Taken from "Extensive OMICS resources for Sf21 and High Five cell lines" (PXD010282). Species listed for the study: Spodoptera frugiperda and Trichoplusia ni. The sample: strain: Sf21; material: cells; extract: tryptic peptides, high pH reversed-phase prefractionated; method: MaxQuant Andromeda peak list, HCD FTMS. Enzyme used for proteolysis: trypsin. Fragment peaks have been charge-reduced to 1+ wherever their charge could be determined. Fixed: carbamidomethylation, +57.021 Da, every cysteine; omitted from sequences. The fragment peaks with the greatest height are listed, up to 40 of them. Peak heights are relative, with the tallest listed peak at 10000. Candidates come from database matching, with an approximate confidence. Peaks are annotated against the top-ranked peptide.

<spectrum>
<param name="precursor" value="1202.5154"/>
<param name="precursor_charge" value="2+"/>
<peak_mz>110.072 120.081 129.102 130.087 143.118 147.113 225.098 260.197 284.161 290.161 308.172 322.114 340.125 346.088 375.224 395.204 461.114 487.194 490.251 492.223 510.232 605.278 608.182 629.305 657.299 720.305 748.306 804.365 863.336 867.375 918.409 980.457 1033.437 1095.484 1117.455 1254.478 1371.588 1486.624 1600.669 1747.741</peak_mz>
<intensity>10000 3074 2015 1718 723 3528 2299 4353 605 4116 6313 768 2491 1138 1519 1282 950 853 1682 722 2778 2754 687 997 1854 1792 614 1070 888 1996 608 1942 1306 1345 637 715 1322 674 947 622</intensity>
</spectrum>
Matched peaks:
ion	m/z
imm H	110.072
imm F	120.081
y1-H2O	129.102
y1-NH3	130.087
a2	143.118
y1	147.113
internal HS	225.098
y2	260.197
b3-H2O	290.161
b3	308.172
internal HSD-H2O	322.114
internal HSD	340.125
internal DDD	346.088
y3	375.224
b4	395.204
internal DDDD	461.114
internal HSDF	487.194
y4	490.251
b5-H2O	492.223
b5	510.232
y5	605.278
a6	629.305
b6	657.299
y6	720.305
b7	804.365
y7	867.375
b8	918.409
y8	980.457
b9	1033.437
y9	1095.484
y18++	1117.455
y11	1371.588
y12	1486.624
y13	1600.669
y14	1747.741
Likeliest peptide: AVHSDFFNDFEDLFDDDDLK
Est. probability: 99%
Elemental formula: C108H146N24O39 | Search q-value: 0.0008 | Protein match: COP9 signalosome complex subunit 9 (LOC118273427, A0A2H1WMG9) | Protein positions: 40-59 | Taxon: Spodoptera frugiperda | Measured neutral mass: 2403.016 Da